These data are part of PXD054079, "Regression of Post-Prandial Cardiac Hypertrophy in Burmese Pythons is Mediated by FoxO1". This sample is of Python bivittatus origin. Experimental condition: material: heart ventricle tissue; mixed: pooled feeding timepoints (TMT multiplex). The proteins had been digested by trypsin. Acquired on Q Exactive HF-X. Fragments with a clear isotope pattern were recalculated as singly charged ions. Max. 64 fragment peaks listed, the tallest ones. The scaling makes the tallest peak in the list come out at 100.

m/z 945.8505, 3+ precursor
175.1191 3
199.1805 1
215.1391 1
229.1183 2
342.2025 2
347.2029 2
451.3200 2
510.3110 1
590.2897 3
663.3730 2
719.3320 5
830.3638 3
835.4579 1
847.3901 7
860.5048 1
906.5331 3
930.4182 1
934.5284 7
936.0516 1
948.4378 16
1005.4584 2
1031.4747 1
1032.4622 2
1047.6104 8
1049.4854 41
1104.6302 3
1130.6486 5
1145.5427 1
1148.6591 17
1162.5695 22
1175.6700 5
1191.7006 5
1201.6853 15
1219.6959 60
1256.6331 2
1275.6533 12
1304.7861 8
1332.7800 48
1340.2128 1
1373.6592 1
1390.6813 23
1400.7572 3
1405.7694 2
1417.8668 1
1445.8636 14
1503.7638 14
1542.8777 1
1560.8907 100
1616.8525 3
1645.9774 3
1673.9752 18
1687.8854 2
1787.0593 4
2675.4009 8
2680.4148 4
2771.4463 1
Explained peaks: y1+ at 175.12 | y3+ at 347.20 | y5+ at 590.29 | y6+ at 719.33 | y7+ at 847.39 | y8+ at 948.44 | y9+ at 1049.49 | y10+ at 1162.57 | y11+ at 1275.65 | y12+ at 1390.68 | y13+ at 1503.76 | y14+ at 1616.85 | y15+ at 1687.89 | b3+ at 663.37 | b5+ at 835.46 | b6+ at 934.53 | b7+ at 1047.61 | b8+ at 1148.66 | b9+ at 1219.70 | b10+ at 1332.78 | b11+ at 1445.86 | b12+ at 1560.89 | b13+ at 1673.98 | b14+ at 1787.06 | y7-NH3+ at 830.36 | y9-H2O+ at 1031.47 | y9-NH3+ at 1032.46 | y10-NH3+ at 1145.54 | y12-NH3+ at 1373.66 | b8-H2O+ at 1130.65 | b9-H2O+ at 1201.69 | b12-H2O+ at 1542.88 | b15-NH3++ at 936.05 | a6+ at 906.53 | a9+ at 1191.70 | a10+ at 1304.79 | a11+ at 1417.87 | a13+ at 1645.98 | int LT at 215.14 | int ID at 229.12 | int IID at 342.20
Interpretation: [+304.2071]-SRDTAVLTAIIDLITTQENETAR (confident)
Mods: a TMTpro tag on the N-terminus
Elemental formula: C114[13C]7H208N32[15N]2O43
Error: -0.5 ppm
Share of listed intensity explained: 93%
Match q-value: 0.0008
Protein: ATP-dependent DNA/RNA helicase DHX36 (DHX36, A0A9F2R163)
Protein positions: 959-981
Stretches of unproven order: S1-D3, T4-A5, N19-E20, T21-A22